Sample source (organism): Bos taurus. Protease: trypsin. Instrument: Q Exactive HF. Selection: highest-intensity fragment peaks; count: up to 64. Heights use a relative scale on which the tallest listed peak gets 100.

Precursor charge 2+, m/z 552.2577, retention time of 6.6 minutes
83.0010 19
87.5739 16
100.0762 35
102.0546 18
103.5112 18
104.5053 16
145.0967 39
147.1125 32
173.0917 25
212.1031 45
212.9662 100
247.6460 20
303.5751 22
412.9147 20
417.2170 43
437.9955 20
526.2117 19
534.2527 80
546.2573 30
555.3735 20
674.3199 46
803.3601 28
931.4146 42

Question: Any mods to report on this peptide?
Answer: The answer is no.

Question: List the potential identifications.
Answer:
* ATGAEQENQR - 99%

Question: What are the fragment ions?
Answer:
102.0546 imm(E)
145.0967 a2
173.0917 b2
212.1031 b3-H2O
417.2170 y3
546.2573 y4
674.3199 y5
803.3601 y6
931.4146 y8